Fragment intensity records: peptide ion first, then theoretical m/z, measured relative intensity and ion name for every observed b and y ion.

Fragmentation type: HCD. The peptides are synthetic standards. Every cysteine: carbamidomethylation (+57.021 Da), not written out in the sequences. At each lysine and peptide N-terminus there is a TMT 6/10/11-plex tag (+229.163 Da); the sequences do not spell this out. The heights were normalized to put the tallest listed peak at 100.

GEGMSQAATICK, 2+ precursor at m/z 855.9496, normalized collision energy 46
    287.192 [54] b1
    376.276 [44] y1
    416.234 [81] b2
    473.256 [100] b3
    536.306 [56] y2
    604.296 [70] b4
    649.390 [15] y3
    691.328 [57] b5
    750.438 [14] y4
    819.387 [85] b6
    821.475 [9] y5
    890.424 [54] b7
    892.512 [5] y6
    961.461 [26] b8
    1062.509 [9] b9

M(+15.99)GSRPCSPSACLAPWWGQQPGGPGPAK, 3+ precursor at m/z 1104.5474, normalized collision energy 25
    349.724 [4] y5^2+
    376.276 [10] y1
    377.206 [2] b1
    455.271 [35] y8^2+
    519.301 [6] y9^2+
    544.366 [8] y3
    583.330 [2] y10^2+
    601.387 [3] y4
    611.841 [3] y11^2+
    677.360 [3] b4
    698.440 [21] y5
    704.880 [11] y12^2+
    718.818 [3] b11^2+
    755.461 [9] y6
    775.360 [7] b12^2+
    810.878 [34] b13^2+
    846.446 [38] y14^2+
    859.405 [3] b14^2+
    881.965 [5] y15^2+
    909.536 [100] y8
    952.444 [9] b15^2+
    1037.594 [9] y9
    1045.484 [11] b16^2+
    1073.995 [3] b17^2+
    1138.024 [8] b18^2+
    1165.653 [3] y10
    1202.053 [27] b19^2+
    1222.674 [21] y11
    1276.598 [3] b10
    1408.753 [4] y12
    1468.683 [2] b26^2+
    1549.712 [2] b12
    1620.749 [12] b13
    1691.885 [5] y14

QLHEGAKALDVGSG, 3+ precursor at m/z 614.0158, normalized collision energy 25
    163.071 [26] y2
    220.093 [16] y3
    304.690 [32] b3^2+
    319.161 [16] y4
    369.211 [47] b4^2+
    397.722 [26] b5^2+
    433.240 [21] b6^2+
    434.188 [16] y5
    471.313 [16] b2
    547.272 [5] y6
    552.317 [5] y10^2+
    611.869 [53] b7^2+
    616.838 [11] y11^2+
    647.388 [42] b8^2+
    703.930 [58] b9^2+
    737.414 [5] b4
    761.443 [100] b10^2+
    810.977 [26] b11^2+
    839.488 [32] b12^2+
    975.567 [5] y8
    1103.626 [11] y10